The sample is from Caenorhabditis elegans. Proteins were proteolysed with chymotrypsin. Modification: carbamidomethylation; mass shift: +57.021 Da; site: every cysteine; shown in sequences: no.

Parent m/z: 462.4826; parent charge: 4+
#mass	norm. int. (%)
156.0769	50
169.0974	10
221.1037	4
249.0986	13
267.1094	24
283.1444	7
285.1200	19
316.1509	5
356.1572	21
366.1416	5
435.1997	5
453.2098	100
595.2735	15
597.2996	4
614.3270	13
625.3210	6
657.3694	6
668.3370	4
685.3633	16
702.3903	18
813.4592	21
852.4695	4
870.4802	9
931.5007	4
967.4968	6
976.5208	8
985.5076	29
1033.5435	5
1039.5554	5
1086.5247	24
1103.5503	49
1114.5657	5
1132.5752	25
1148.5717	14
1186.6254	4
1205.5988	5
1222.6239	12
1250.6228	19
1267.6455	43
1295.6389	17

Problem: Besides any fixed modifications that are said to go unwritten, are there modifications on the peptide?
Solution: The answer is no.

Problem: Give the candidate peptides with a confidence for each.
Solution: KREAEAKGDFYVPAEH (prob. 0.99)

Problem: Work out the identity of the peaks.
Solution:
156.08 y1
285.12 y2
356.16 y3
453.21 y4
614.33 b5
685.36 b6
813.46 b7
870.48 b8
985.51 b9
1132.58 b10
1295.64 b11
267.11 y2-H2O
435.20 y4-H2O
597.30 b5-NH3
668.34 b6-NH3
852.47 b8-H2O
967.50 b9-H2O
1114.57 b10-H2O
657.37 a6
1267.65 a11
169.10 internal-PA

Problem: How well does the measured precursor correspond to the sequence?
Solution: Theoretical m/z 462.4825; mass error +0.2 ppm.

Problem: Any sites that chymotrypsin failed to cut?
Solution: missed=2; after F10 and Y11.

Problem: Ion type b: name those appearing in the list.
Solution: b5, b6, b7, b8, b9, b10 and b11.

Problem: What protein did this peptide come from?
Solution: Large ribosomal subunit protein uL30 (rpl-7, O01802), residues 68 to 83.